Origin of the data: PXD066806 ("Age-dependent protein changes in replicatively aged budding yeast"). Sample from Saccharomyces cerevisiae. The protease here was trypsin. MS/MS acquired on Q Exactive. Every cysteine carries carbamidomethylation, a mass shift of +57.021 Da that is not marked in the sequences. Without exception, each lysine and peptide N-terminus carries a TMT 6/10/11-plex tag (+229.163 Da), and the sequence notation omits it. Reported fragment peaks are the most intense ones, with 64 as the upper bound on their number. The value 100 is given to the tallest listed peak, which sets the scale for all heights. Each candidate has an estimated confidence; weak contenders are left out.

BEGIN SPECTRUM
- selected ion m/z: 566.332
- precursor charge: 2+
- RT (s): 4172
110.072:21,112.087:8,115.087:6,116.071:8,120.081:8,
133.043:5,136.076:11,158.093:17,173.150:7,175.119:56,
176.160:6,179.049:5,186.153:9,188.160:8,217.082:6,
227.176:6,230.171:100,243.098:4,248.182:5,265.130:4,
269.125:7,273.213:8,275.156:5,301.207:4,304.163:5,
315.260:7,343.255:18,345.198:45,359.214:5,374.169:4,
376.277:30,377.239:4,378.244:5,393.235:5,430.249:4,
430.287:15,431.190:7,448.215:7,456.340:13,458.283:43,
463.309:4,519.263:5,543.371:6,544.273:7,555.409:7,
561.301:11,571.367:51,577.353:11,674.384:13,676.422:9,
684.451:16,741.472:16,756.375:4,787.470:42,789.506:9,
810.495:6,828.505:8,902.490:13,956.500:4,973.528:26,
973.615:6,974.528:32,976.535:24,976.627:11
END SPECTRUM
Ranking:
1. DIIIGSER - 0.99
Backbone bonds with an ion: 7 of 7 | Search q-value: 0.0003 | From protein: General negative regulator of transcription subunit 3 (NOT3, P06102) | Position in protein: 677-684 | Protein's organism: Saccharomyces cerevisiae | Precursor neutral mass: 1130.649 Da | Residues whose order the peaks leave open: none
Fragment annotation: y1 = 175.12, y2 = 304.16, y4 = 448.22, y5 = 561.30, y6 = 674.38, y7 = 787.47, b1 = 345.20, b2 = 458.28, b3 = 571.37, b4 = 684.45, b5 = 741.47, b6 = 828.51, y1-NH3 = 158.09, y3-NH3 = 374.17, y4-NH3 = 431.19, y5-NH3 = 544.27, b6-H2O = 810.50, a2 = 430.29, a3 = 543.37, int SE = 217.08, int II = 227.18, imm R-NH3 = 112.09, intact tag = 230.17